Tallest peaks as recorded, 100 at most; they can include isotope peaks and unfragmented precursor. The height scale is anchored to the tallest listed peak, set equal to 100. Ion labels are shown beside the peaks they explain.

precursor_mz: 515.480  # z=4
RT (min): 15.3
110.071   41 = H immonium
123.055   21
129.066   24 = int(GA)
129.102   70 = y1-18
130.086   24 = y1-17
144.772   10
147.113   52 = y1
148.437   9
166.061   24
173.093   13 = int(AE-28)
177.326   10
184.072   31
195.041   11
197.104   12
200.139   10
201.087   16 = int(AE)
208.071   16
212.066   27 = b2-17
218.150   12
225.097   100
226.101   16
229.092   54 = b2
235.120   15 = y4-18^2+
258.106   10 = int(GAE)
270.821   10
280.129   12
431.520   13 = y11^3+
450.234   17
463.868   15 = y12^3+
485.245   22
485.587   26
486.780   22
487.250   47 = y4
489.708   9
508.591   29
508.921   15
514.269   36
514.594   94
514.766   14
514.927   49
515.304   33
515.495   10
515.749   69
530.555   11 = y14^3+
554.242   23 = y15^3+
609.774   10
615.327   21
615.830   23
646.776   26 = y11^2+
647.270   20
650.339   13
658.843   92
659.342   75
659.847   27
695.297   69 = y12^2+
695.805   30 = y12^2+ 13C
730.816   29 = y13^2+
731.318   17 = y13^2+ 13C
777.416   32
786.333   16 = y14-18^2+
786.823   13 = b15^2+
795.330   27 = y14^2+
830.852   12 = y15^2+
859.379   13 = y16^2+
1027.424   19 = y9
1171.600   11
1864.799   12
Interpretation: NNLGAEAPHQNGECHPNEK
Confidence in the match: 0.99
Modifications: none
Molecular formula: C83H127N29O31S
Calculated monoisotopic mass: 2057.8973 Da
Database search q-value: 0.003

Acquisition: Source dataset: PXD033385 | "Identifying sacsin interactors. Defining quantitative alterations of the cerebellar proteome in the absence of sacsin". Species in the dataset: Homo sapiens and Mus musculus. Recorded for this sample: strain: C57BL/6; material: cerebellum; genotype: wild type; extract: whole tissue lysate (8 M urea); method: Orbitrap Exploris 480. Protein cleavage by trypsin. The fragments were produced by HCD.